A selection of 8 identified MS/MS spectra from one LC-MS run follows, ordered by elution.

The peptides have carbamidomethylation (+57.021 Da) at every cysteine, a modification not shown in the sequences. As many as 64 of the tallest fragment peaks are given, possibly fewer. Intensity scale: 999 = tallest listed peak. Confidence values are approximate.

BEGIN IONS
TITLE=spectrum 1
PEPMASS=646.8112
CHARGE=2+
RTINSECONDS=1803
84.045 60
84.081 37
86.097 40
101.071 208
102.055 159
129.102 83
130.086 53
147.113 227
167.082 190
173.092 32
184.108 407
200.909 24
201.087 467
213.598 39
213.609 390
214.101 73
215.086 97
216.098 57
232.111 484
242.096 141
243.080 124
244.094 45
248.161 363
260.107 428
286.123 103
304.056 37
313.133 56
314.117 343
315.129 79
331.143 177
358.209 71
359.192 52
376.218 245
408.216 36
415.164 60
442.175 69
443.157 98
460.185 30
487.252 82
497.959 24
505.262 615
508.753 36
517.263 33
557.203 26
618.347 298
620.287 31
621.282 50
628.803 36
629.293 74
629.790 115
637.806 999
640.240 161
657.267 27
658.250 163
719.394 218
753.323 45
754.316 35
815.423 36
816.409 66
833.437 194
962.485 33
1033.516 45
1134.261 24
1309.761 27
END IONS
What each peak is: 147.113 (y1), 248.161 (y2), 376.218 (y3), 505.262 (y4), 618.347 (y5), 719.394 (y6), 833.437 (y7), 962.485 (y8), 1033.516 (y9), 517.263 (y9²⁺), 260.107 (b2), 331.143 (b3), 460.185 (b4), 129.102 (y1-H2O), 130.086 (y1-NH3), 358.209 (y3-H2O), 359.192 (y3-NH3), 487.252 (y4-H2O), 815.423 (y7-H2O), 816.409 (y7-NH3), 408.216 (y7-H2O²⁺), 508.753 (y9-NH3²⁺), 242.096 (b2-H2O), 243.080 (b2-NH3), 313.133 (b3-H2O), 314.117 (b3-NH3), 442.175 (b4-H2O), 443.157 (b4-NH3), 557.203 (b5-NH3), 657.267 (b6-H2O), 658.250 (b6-NH3), 101.071 (a1), 232.111 (a2), 637.806 (p-H2O²⁺), 173.092 (internal-AE-CO), 201.087 (internal-AE), 216.098 (internal-NT), 244.094 (internal-EN), 315.129 (internal-AEN), 84.045 (immonium E-H2O), 84.081 (immonium K-NH3), 86.097 (immonium L/I), 102.055 (immonium E)
What it could be:
* QMAENTIEQTK [99%]
Calculated mass: 1291.6078 Da | Explained intensity: 78% | Source protein: Catalase (CNAG_04981, J9VLB9) | Stretches of unproven order: Q1-M2

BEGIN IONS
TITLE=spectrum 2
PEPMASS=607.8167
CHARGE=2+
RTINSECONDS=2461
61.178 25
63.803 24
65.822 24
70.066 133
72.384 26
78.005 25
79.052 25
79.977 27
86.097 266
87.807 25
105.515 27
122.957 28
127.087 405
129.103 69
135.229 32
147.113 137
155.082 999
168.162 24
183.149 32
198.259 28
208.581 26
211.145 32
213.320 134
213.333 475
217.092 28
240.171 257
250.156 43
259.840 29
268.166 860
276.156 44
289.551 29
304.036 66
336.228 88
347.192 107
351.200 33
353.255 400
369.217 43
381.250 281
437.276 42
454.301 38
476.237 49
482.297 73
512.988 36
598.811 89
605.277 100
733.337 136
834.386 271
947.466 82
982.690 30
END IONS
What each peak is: 147.113 (y1), 276.156 (y2), 347.192 (y3), 476.237 (y4), 605.277 (y5), 733.337 (y6), 834.386 (y7), 947.466 (y8), 155.082 (b2), 268.166 (b3), 381.250 (b4), 482.297 (b5), 129.103 (y1-H2O), 250.156 (b3-H2O), 127.087 (a2), 240.171 (a3), 353.255 (a4), 454.301 (a5), 598.811 (p-H2O²⁺), 183.149 (internal-PL-CO), 211.145 (internal-PL), 70.066 (immonium P), 86.097 (immonium L/I)
What it could be:
* GPLLTQEEAEK [99%]
Calculated mass: 1213.6190 Da | Explained intensity: 78% | Source protein: Proteasome subunit beta (CNAG_01957, J9VUK6) | Stretches of unproven order: G1-P2

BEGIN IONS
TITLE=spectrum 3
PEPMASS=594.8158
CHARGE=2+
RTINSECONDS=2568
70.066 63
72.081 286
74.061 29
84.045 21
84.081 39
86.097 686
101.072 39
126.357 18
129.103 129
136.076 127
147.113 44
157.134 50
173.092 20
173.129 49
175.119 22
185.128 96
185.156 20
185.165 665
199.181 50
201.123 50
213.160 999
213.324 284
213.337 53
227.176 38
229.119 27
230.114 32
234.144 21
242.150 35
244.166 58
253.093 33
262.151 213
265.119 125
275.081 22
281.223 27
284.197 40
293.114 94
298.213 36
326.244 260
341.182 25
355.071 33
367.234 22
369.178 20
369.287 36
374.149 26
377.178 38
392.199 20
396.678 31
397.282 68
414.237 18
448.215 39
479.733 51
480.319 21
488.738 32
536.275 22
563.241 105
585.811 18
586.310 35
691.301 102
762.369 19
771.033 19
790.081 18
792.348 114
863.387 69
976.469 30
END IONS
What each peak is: 175.119 (y1), 262.151 (y2), 377.178 (y3), 448.215 (y4), 563.241 (y5), 691.301 (y6), 792.348 (y7), 396.678 (y7²⁺), 863.387 (y8), 976.469 (y9), 488.738 (y9²⁺), 213.160 (b2), 326.244 (b3), 397.282 (b4), 479.733 (y9-H2O²⁺), 536.275 (y10-H2O²⁺), 480.319 (b5-H2O), 185.165 (a2), 369.287 (a4), 585.811 (p-H2O²⁺), 157.134 (internal-LA-CO), 173.092 (internal-AT), 185.128 (internal-LA), 199.181 (internal-LL-CO), 227.176 (internal-LL), 230.114 (internal-TQ), 298.213 (internal-LLA), 414.237 (internal-LATQ), 72.081 (immonium V), 74.061 (immonium T), 84.045 (immonium Q-NH3), 86.097 (immonium L/I), 101.072 (immonium Q)
What it could be:
* VLLATQDADSR [99%]
Calculated mass: 1187.6146 Da | Explained intensity: 73% | Source protein: 3-hydroxyisobutyrate dehydrogenase (CNAG_02590, J9VI38) | Stretches of unproven order: V1-L2

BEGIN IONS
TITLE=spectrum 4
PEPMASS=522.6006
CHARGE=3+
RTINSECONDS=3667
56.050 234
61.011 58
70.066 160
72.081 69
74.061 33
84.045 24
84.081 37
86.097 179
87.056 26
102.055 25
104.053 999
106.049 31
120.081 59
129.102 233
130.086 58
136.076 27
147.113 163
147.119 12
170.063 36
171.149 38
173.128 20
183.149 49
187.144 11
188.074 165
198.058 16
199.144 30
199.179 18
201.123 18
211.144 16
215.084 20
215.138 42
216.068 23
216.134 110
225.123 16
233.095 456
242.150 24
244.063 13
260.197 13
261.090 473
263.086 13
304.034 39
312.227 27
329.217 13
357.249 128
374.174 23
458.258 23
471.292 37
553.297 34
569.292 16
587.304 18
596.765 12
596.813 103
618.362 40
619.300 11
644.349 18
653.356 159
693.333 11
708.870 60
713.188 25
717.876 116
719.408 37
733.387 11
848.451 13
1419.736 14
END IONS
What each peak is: 147.113 (y1), 74.061 (y1²⁺), 260.197 (y2), 357.249 (y3), 471.292 (y4), 618.362 (y5), 719.408 (y6), 848.451 (y7), 553.297 (y9²⁺), 596.813 (y10²⁺), 653.356 (y11²⁺), 717.876 (y12²⁺), 261.090 (b2), 374.174 (b3), 129.102 (y1-H2O), 130.086 (y1-NH3), 644.349 (y11-H2O²⁺), 708.870 (y12-H2O²⁺), 596.765 (b10-NH3²⁺), 233.095 (a2), 173.128 (internal-IS-CO), 183.149 (internal-PI-CO), 201.123 (internal-IS), 211.144 (internal-PI), 216.134 (internal-SK), 329.217 (internal-ISK), 458.258 (internal-EISK), 70.066 (immonium P), 84.045 (immonium E-H2O), 84.081 (immonium K-NH3), 86.097 (immonium L/I), 87.056 (immonium N), 102.055 (immonium E), 104.053 (immonium M), 120.081 (immonium F)
What it could be:
* MEISKEETFNPIK [99%]
Calculated mass: 1564.7807 Da | Explained intensity: 79% | Source protein: Inorganic pyrophosphatase (CNAG_02545, J9VM09) | Stretches of unproven order: K5-E6

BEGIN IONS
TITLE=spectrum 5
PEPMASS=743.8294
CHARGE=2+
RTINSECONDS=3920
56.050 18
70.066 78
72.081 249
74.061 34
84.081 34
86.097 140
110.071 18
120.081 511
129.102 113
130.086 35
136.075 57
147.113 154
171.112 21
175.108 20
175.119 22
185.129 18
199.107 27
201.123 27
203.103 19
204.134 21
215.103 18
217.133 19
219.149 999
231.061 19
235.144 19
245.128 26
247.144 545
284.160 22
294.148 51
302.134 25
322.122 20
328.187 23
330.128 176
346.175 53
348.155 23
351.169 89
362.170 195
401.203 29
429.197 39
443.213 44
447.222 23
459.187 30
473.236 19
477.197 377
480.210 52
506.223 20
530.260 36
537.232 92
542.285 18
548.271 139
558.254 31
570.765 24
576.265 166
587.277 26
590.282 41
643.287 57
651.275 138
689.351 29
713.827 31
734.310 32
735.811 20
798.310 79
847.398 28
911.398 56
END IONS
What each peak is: 147.113 (y1), 294.148 (y2), 351.169 (y3), 480.210 (y4), 537.232 (y5), 651.275 (y6), 798.310 (y7), 911.398 (y8), 247.144 (b2), 362.170 (b3), 477.197 (b4), 576.265 (b5), 689.351 (b6), 129.102 (y1-H2O), 130.086 (y1-NH3), 473.236 (y5-CH4SO), 587.277 (y6-CH4SO), 734.310 (y7-CH4SO), 847.398 (y8-CH4SO), 459.187 (b4-H2O), 558.254 (b5-H2O), 219.149 (a2), 548.271 (a5), 215.103 (internal-VD), 231.061 (internal-DD), 328.187 (internal-DVL), 330.128 (internal-VDD), 429.197 (internal-VDDV), 443.213 (internal-DDVL), 72.081 (immonium V), 84.081 (immonium K-NH3), 86.097 (immonium L/I), 120.081 (immonium F)
What it could be:
* FVDDVLM[Oxidation]NGEGM[Oxidation]K [99%]
Calculated mass: 1485.6480 Da | Explained intensity: 84% | Source protein: Glucose-methanol-choline oxidoreductase (CNAG_05258, J9VS38) | Stretches of unproven order: F1-V2

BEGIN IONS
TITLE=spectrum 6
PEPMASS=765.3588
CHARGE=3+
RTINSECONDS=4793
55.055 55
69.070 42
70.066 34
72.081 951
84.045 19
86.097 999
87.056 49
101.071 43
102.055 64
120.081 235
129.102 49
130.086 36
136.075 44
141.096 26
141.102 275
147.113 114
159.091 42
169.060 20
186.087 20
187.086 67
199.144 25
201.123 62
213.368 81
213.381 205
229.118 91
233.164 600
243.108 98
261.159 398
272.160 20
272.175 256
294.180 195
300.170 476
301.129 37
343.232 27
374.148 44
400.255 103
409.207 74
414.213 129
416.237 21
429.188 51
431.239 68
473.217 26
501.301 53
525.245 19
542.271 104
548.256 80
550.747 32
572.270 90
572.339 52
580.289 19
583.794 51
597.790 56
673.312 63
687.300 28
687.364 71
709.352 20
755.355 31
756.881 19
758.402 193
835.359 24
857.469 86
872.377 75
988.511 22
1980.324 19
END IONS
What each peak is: 147.113 (y1), 294.180 (y2), 409.207 (y3), 572.270 (y4), 687.300 (y5), 872.377 (y7), 550.747 (y9²⁺), 261.159 (b2), 548.256 (b9²⁺), 597.790 (b10²⁺), 129.102 (y1-H2O), 130.086 (y1-NH3), 233.164 (a2), 186.087 (internal-GQ), 199.144 (internal-VV), 201.123 (internal-VE-CO), 229.118 (internal-VE), 70.066 (immonium P), 72.081 (immonium V), 84.045 (immonium E-H2O), 86.097 (immonium L/I), 101.071 (immonium Q), 102.055 (immonium E), 120.081 (immonium F), 136.075 (immonium Y)
What it could be:
* IFYSRPTDDVVEGQDYDFK [99%]
Calculated mass: 2293.0539 Da | Explained intensity: 59% | Source protein: nitric oxide dioxygenase (CNAG_01464, J9VW78) | Stretches of unproven order: I1-F2, Y3-D9, V11-E12, G13-Q14
Probably mixed in: IWNQMVADATGPVK, charge 2, m/z 765.39; its peaks: 300.170 (b2), 343.232 (y3), 400.255 (y4), 414.213 (b3), 501.301 (y5), 542.271 (b4), 572.339 (y6), 673.312 (b5), 687.364 (y7), 758.402 (y8), 857.469 (y9), 988.511 (y10)

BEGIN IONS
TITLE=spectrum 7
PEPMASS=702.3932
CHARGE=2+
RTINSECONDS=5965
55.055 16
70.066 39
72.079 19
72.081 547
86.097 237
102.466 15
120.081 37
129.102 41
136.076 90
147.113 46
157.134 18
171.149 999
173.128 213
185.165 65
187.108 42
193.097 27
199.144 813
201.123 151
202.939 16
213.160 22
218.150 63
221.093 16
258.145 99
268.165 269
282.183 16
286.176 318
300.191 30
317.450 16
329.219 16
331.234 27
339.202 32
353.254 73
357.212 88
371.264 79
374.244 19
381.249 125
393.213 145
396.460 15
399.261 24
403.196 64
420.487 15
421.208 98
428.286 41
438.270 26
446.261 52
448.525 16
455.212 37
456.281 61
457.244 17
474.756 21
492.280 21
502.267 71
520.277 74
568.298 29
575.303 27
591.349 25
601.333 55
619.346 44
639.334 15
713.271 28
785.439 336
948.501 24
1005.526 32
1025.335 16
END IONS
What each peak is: 147.113 (y1), 218.150 (y2), 331.234 (y3), 446.261 (y4), 575.303 (y5), 785.439 (y7), 948.501 (y8), 474.756 (y8²⁺), 1005.526 (y9), 199.144 (b2), 286.176 (b3), 399.261 (b4), 456.281 (b5), 619.346 (b6), 129.102 (y1-H2O), 201.123 (y2-NH3), 268.165 (b3-H2O), 381.249 (b4-H2O), 438.270 (b5-H2O), 601.333 (b6-H2O), 171.149 (a2), 371.264 (a4), 428.286 (a5), 591.349 (a6), 187.108 (internal-VS), 193.097 (internal-GY-CO), 221.093 (internal-GY), 258.145 (internal-SLG), 282.183 (internal-VSL-H2O), 300.191 (internal-VSL), 357.212 (internal-VSLG), 421.208 (internal-SLGY), 455.212 (internal-PLED), 568.298 (internal-PLEDI), 639.334 (internal-PLEDIA), 70.066 (immonium P), 72.081 (immonium V), 86.097 (immonium L/I), 136.076 (immonium Y)
What it could be:
* VVSLGYPLEDIAK [99%]
Calculated mass: 1402.7708 Da | Explained intensity: 83% | Source protein: Alanine--tRNA ligase (ALA1, J9VWG2) | Stretches of unproven order: P7-L8

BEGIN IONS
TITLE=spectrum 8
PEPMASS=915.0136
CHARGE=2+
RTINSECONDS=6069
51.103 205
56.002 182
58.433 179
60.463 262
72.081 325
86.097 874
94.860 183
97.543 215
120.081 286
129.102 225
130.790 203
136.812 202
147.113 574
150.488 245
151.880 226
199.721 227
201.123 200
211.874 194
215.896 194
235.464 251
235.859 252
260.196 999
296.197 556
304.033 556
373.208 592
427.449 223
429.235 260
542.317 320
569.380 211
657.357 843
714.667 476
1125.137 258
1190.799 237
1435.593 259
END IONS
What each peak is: 147.113 (y1), 260.196 (y2), 657.357 (y6), 201.123 (b2), 542.317 (b5), 129.102 (y1-H2O), 296.197 (b3-H2O), 429.235 (internal-SILD), 86.097 (immonium L/I), 120.081 (immonium F)
What it could be:
* ISILDLQNFKPGQDIK [90%]
Calculated mass: 1828.0094 Da | Explained intensity: 45% | Source protein: Aconitate hydratase, mitochondrial (CNAG_01137, J9VL89) | Stretches of unproven order: I1-S2, I3-D5, L6-K10, P11-D14

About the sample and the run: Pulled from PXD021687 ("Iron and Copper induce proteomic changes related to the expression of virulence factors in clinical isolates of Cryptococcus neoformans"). The origin of the sample is Cryptococcus neoformans VNI. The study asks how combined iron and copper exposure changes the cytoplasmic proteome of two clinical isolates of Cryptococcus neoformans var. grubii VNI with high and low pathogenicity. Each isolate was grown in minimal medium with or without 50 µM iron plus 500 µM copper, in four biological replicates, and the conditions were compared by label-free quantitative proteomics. Experimental condition: strain: clinical isolate 2807 (VNI); material: cytoplasmic protein extract of yeast cells; medium: minimal medium. Digested with trypsin. Spectrometer: Q Exactive HF.